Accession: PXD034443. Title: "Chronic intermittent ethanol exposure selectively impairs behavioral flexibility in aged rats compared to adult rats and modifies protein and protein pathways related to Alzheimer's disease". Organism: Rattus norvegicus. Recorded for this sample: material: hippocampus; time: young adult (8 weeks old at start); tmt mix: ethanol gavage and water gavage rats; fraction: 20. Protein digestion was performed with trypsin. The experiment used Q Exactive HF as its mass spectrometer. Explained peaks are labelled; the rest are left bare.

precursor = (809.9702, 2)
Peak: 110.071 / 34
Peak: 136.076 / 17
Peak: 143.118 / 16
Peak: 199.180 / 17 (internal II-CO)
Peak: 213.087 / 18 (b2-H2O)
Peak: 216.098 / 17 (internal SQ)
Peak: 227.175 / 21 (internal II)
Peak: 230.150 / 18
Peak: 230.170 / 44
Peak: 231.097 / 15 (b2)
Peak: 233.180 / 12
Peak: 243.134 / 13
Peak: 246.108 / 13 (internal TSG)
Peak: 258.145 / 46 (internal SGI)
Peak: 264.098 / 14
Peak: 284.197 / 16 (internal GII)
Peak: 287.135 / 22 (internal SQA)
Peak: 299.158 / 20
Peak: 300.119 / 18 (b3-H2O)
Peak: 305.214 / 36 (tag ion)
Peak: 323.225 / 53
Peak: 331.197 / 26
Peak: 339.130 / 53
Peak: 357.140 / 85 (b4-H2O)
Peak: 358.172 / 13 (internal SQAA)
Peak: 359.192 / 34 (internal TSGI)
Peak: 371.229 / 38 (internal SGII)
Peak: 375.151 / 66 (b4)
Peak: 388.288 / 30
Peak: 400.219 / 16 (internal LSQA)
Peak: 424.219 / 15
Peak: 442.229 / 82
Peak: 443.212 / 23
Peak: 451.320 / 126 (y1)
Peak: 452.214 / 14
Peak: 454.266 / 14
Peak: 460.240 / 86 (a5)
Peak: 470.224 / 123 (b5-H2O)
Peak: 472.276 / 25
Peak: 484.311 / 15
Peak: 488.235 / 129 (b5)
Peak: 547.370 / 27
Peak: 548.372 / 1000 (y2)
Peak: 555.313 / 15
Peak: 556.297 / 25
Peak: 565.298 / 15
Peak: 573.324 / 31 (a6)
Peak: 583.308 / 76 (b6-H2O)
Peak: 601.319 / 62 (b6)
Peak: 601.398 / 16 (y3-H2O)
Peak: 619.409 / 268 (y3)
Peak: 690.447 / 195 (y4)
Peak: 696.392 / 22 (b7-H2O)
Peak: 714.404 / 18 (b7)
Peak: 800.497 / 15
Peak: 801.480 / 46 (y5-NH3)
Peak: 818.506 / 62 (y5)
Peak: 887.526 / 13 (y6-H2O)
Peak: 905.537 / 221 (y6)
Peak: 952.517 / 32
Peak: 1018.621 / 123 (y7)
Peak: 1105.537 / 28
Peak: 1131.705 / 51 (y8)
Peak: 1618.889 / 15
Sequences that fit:
#1 ETSGIILSQAAPK[TMTpro]	99%
Molecular formula: C65[13C]7H124N16[15N]2O23
Calculated mass: 1617.9262 Da
Mass error: -0.2 ppm
Explained intensity: 82%
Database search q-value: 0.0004
Precursor neutral mass: 1617.926 Da